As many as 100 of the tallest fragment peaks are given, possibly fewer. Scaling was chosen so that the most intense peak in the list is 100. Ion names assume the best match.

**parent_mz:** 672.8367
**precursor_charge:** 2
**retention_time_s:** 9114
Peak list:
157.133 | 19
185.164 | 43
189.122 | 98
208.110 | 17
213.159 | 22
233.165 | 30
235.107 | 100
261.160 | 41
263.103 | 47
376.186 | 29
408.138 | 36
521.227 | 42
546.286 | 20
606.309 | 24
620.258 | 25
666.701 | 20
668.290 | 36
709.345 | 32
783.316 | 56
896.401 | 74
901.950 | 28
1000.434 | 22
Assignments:
y2: 189.122
b2: 263.103
b3: 376.186
b5: 620.258
b6: 783.316
b7: 896.401
a2: 235.107
internal FL-28: 233.165
internal FL: 261.160
internal DEY: 408.138
internal LDEY: 521.227
Best hit: DFLDEYIFLAV
Confidence: confident
PTMs: none
Elemental formula: C66H93N11O19
Mass error: -4.5 ppm
Share of listed intensity explained: 67%
Cleavages seen: 6 of 10
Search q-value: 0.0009
Residues the ladder does not order: D1-F2, D4-E5, F8-L9, A10-V11

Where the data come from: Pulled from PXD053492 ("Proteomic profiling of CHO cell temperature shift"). The sample originates from Cricetulus griseus. The sample: strain: CHO-K1 (monoclonal antibody producing); material: cells; medium: SFM-II; treatment: temperature shift to 31 °C. For digestion, trypsin was used. These are HCD spectra acquired on Orbitrap Eclipse.